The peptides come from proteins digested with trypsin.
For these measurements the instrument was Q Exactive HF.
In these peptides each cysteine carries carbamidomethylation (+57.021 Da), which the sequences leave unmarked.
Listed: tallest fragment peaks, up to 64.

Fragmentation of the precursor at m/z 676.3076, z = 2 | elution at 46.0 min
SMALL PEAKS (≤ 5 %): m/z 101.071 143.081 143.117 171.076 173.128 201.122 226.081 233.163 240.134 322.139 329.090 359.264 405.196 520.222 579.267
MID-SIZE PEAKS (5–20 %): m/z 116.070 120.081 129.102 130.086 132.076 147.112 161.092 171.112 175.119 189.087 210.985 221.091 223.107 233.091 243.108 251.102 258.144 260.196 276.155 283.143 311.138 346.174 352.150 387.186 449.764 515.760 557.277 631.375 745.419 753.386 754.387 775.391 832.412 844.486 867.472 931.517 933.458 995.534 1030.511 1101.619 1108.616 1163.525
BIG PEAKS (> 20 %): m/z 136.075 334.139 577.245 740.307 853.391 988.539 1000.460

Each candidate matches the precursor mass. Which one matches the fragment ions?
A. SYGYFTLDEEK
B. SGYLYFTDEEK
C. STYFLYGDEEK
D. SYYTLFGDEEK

STYFLYGDEEK, candidate C. How many b and y ions does each candidate match? 5 for A, 5 for B, 11 for C and 6 for D.

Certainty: almost certain
Fragment matches: 120.081 immonium F, 129.102 y1-H2O, 130.086 y1-NH3, 136.075 immonium Y, 147.112 y1, 161.092 a2, 171.076 b2-H2O, 189.087 b2, 221.091 YG internal, 258.144 y2-H2O, 276.155 y2, 283.143 YF-CO internal, 311.138 YF internal, 334.139 b3-H2O, 352.150 b3, 387.186 y3-H2O, 405.196 y3, 520.222 y4, 577.245 y5, 740.307 y6, 853.391 y7, 1000.460 y8, 1163.525 y9